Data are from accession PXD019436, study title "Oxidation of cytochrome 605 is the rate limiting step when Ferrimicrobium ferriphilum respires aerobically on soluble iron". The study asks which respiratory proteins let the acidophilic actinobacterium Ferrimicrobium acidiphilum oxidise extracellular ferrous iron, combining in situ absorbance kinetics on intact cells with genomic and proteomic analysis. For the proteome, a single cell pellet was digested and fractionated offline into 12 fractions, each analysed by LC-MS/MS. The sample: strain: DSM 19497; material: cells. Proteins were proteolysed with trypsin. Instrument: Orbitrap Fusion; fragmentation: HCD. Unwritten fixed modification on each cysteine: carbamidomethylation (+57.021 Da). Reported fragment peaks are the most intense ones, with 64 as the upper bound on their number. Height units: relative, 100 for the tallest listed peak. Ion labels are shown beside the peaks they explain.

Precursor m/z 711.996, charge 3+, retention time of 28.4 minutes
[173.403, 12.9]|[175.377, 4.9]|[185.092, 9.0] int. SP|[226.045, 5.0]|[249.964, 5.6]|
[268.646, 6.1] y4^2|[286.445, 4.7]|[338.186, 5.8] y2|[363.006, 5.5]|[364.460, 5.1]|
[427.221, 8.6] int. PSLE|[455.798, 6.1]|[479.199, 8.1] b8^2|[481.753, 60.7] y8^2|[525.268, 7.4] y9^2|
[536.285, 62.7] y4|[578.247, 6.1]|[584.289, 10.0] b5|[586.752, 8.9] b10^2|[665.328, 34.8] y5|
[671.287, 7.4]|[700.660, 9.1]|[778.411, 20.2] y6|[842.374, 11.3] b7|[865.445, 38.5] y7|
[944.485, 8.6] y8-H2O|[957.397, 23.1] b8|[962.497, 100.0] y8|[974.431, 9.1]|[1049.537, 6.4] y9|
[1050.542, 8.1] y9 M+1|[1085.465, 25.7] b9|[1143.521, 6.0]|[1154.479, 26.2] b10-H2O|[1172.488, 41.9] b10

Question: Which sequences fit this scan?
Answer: AVFHEQ[Deamidated]EDQSPSLEPTYR
ID confidence: 95%
Not ruled out: none found

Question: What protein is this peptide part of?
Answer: Uncharacterized protein (FEAC_14840, A0A0D8FWP8), residues 222 to 239.

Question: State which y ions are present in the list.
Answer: y2, y4, y5, y6, y7, y8 and y9.